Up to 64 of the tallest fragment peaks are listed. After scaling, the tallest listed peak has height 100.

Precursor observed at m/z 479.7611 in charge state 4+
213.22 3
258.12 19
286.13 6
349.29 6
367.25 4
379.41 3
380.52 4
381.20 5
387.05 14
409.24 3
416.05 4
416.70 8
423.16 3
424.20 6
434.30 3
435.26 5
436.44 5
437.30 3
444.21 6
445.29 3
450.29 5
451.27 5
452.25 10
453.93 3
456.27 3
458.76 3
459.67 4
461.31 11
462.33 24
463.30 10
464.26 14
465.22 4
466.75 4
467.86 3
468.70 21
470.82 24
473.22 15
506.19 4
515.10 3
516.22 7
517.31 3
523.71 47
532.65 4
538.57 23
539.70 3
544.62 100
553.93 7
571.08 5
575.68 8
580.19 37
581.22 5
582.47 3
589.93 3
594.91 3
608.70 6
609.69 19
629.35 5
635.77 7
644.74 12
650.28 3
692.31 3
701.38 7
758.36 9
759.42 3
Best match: (+57.02)-DIDDLELTLAKVEKEK - 0.65; else D(+57.02)IDDLELTLAKVEKEK - 0.15
Positional isomers that this scan does not fully resolve.
Interpreted peaks for the leading candidate:
213.22 3 ?
258.12 19 a2 or y2-H2O
286.13 6 b2
349.29 6 ?
367.25 4 ?
379.41 3 ?
380.52 4 ?
381.20 5 ?
387.05 14 y10+++ or y3-NH3
409.24 3 ?
416.05 4 ?
416.70 8 ?
423.16 3 ?
424.20 6 ?
434.30 3 ?
435.26 5 ?
436.44 5 ?
437.30 3 ?
444.21 6 ?
445.29 3 ?
450.29 5 ?
451.27 5 ?
452.25 10 ?
453.93 3 ?
456.27 3 ?
458.76 3 ?
459.67 4 ?
461.31 11 ?
462.33 24 ?
463.30 10 ?
464.26 14 ?
465.22 4 ?
466.75 4 ?
467.86 3 ?
468.70 21 ?
470.82 24 ?
473.22 15 y8++
506.19 4 ?
515.10 3 ?
516.22 7 ?
517.31 3 ?
523.71 47 y9++
532.65 4 ?
538.57 23 ?
539.70 3 ?
544.62 100 y14+++
553.93 7 ?
571.08 5 ?
575.68 8 ?
580.19 37 y10++
581.22 5 ?
582.47 3 ?
589.93 3 ?
594.91 3 ?
608.70 6 ?
609.69 19 ?
629.35 5 b5
635.77 7 ?
644.74 12 y11++
650.28 3 ?
692.31 3 ?
701.38 7 ?
758.36 9 b6
759.42 3 b6 M+1

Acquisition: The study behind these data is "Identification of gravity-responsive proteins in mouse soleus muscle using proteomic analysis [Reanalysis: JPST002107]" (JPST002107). The sample analysed here came from Mus musculus. Soleus muscle proteins, apparently split into soluble and insoluble fractions, tryptic digestion, LC-MS/MS data-dependent acquisition on LTQ Orbitrap Elite; Mascot search against UniProt, 1% FDR; label-free quantification in Progenesis. Conditions of this sample: strain: C57BL/6J; material: soleus muscle; treatment: hindlimb unloading. The digestion used trypsin. Data acquired on LTQ Orbitrap Elite. Fragments were measured at unit resolution, so match them within 0.5 m/z.